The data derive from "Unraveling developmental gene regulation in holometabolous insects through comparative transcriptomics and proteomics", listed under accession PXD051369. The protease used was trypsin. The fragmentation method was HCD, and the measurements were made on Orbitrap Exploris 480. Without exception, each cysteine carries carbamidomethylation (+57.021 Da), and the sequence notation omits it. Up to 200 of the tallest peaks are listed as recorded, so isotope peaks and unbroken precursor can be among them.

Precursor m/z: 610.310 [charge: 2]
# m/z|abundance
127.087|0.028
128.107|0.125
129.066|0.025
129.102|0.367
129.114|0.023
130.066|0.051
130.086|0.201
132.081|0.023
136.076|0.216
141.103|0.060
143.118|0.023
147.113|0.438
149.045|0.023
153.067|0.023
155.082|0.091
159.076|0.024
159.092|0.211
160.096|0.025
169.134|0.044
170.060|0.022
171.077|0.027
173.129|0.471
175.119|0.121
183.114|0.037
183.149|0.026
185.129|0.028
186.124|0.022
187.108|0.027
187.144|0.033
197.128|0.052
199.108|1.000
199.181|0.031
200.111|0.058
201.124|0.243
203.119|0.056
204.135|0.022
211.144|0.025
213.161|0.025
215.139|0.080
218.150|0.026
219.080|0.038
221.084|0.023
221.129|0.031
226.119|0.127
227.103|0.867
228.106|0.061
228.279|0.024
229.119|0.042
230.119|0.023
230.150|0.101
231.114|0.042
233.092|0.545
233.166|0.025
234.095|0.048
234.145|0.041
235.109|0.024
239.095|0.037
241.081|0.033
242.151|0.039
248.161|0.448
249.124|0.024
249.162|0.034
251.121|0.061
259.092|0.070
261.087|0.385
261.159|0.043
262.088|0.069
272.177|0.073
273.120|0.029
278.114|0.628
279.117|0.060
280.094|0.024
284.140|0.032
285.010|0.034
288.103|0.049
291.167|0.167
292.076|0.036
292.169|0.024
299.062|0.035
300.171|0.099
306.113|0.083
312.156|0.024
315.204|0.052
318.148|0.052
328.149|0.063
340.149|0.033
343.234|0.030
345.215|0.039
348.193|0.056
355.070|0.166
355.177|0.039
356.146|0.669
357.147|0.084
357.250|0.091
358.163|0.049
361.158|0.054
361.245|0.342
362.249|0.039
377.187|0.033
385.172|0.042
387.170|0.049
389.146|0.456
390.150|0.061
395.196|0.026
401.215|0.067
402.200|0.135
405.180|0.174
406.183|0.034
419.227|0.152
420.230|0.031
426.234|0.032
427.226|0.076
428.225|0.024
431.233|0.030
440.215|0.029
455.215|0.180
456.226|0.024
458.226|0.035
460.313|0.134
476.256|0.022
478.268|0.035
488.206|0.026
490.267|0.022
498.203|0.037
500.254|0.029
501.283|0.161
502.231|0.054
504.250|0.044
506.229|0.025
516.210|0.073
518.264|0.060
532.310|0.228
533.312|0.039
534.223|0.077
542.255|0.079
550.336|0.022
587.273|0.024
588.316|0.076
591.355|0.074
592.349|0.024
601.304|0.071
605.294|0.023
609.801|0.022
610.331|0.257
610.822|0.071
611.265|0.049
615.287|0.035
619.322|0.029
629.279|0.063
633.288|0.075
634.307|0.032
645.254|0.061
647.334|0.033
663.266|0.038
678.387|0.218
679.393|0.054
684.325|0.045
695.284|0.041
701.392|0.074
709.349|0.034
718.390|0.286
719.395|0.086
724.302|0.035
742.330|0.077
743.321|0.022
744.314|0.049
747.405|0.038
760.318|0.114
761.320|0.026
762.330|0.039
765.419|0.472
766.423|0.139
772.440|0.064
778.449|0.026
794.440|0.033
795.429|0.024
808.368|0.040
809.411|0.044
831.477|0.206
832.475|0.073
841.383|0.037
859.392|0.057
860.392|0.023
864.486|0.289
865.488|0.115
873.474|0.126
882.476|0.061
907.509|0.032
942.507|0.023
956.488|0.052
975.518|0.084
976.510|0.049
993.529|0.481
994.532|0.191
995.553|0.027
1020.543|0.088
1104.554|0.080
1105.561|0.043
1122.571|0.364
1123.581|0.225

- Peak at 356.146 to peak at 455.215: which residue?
  The two peaks differ by 99.069; this matches valine (V), residue mass 99.068.

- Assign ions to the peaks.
  * 129.102 = y1-H2O
* 130.086 = y1-NH3
* 147.113 = y1
* 187.108 = internal VS
* 187.144 = internal LT-CO
* 197.128 = internal LT-H2O
* 199.108 = a2
* 200.111 = a2 M+1
* 201.124 = internal EV-CO
* 213.161 = internal VL
* 215.139 = internal LT
* 219.080 = internal SM
* 227.103 = b2
* 228.106 = b2 M+1
* 229.119 = internal EV
* 230.150 = y2-H2O
* 241.081 = internal EE-H2O
* 248.161 = y2
* 249.162 = y2 M+1
* 259.092 = internal EE
* 288.103 = internal SSM-H2O
* 306.113 = internal SSM
* 318.148 = internal SMV
* 328.149 = a3
* 340.149 = internal EEV-H2O
* 343.234 = y3-H2O
* 356.146 = b3
* 357.147 = b3 M+1
* 358.163 = internal EEV
* 361.245 = y3
* 362.249 = y3 M+1
* 405.180 = internal VSSM
* 406.183 = internal VSSM M+1
* 431.233 = internal SMVL
* 455.215 = b4
* 460.313 = y4
* 591.355 = y5
* 629.279 = b6
* 678.387 = y6
* 679.393 = y6 M+1
* 747.405 = y7-H2O
* 760.318 = b7
* 761.320 = b7 M+1
* 765.419 = y7
* 766.423 = y7 M+1
* 841.383 = b8-H2O
* 859.392 = b8
* 860.392 = b8 M+1
* 864.486 = y8
* 865.488 = y8 M+1
* 975.518 = y9-H2O
* 976.510 = y9-NH3
* 993.529 = y9
* 994.532 = y9 M+1
* 1104.554 = y10-H2O
* 1105.561 = y10-H2O M+1
* 1122.571 = y10
* 1123.581 = y10 M+1

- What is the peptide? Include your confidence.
  * PEEVSSMVLTK [90%]

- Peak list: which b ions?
  b2, b3, b4, b6, b7 and b8.

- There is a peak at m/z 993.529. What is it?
  The peak at m/z 993.529 is assigned to y9, which represents the last 9 residues (EVSSMVLTK), charge 1+.

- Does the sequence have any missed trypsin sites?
  It has none.